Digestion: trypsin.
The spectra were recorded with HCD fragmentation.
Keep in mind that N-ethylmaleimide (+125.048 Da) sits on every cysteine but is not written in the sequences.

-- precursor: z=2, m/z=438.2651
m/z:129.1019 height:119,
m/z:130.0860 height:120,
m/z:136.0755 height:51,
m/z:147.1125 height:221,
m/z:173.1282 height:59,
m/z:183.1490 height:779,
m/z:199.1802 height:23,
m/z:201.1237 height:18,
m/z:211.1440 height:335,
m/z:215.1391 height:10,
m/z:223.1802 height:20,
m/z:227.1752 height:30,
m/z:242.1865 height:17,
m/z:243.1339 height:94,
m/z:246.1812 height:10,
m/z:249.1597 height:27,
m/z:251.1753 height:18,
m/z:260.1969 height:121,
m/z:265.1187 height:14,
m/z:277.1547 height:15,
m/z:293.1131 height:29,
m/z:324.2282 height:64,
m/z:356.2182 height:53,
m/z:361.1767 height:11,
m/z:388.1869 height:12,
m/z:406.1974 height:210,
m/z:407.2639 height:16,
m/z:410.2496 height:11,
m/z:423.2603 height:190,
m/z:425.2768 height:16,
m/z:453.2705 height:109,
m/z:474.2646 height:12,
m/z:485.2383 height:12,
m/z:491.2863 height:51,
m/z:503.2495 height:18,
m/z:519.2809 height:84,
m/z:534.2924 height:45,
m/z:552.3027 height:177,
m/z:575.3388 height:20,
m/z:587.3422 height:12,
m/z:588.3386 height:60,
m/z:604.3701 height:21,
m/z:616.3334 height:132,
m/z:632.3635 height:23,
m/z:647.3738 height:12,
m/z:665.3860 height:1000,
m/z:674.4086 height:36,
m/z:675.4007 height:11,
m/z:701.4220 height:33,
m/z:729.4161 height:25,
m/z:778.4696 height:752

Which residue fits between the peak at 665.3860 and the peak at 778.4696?
They sit 113.0836 apart, and that matches leucine or isoleucine (L/I) (residue mass 113.0841).

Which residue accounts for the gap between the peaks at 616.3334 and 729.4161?
With a residue mass of 113.0841, leucine or isoleucine (L/I) matches the gap of 113.0827.

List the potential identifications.
PLLEYLK, probability 90%

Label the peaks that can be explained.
{"665.3860": "y5", "183.1490": "a2", "778.4696": "y6", "211.1440": "b2", "147.1125": "y1", "406.1974": "internal LEY", "423.2603": "y3", "552.3027": "y4", "616.3334": "b5", "260.1969": "y2", "130.0860": "y1-17", "129.1019": "y1-18", "453.2705": "b4", "243.1339": "internal LE", "519.2809": "internal LLEY", "324.2282": "b3", "588.3386": "a5", "356.2182": "internal LLE", "136.0755": "immonium Y", "534.2924": "y4-18", "701.4220": "a6", "227.1752": "internal LL", "293.1131": "internal EY", "249.1597": "internal YL-28", "729.4161": "b6", "199.1802": "internal LL-28", "242.1865": "y2-18", "425.2768": "a4", "277.1547": "internal YL", "265.1187": "internal EY-28", "647.3738": "y5-18", "388.1869": "internal LEY-18", "215.1391": "internal LE-28"}